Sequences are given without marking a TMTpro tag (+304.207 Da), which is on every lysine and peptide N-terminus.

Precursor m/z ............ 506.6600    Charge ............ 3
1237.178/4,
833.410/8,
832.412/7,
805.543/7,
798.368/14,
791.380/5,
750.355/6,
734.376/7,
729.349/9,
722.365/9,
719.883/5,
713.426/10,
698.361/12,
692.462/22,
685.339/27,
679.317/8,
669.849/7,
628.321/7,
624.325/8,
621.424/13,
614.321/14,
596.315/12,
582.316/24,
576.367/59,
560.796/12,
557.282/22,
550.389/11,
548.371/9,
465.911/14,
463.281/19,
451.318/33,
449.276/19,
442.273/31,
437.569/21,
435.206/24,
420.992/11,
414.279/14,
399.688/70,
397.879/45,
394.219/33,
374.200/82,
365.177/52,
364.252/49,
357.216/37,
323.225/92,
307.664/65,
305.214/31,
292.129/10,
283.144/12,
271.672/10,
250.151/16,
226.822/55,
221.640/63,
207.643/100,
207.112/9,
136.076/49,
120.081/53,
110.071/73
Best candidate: GTLHIAAVK (99%)
Modifications: only the fixed ones
Molecular formula: C57[13C]14H122N14[15N]4O17
Calculated monoisotopic mass: 1516.9586 Da
Precursor mass error: -0.3 ppm
Share of listed intensity explained: 22%
Bond coverage: 7 of 8
Protein match: Chaperonin GroEL (groEL, Q6MRI1)
Observed mass: 1516.958 Da
Peak annotations: y_1 451.32; y_2 550.39; y_3 621.42; y_4 692.46; y_5 805.54; b_2 463.28; b_3 576.37; b_4 713.43; b_4^2+ 357.22; b_6^2+ 449.28; a_3 548.37; immonium H 110.07; cleaved tag 305.21

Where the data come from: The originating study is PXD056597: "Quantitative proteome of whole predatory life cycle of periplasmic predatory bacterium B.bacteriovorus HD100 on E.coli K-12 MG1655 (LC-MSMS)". Sample source (organism): Bdellovibrio bacteriovorus HD100. Recorded for this sample: strain: HD100 and K-12 MG1655; material: cell pellet; genotype: wild type; medium: Ca/HEPES buffer. Proteins were digested with trypsin. Measurements were performed with Orbitrap Fusion Lumos as the instrument.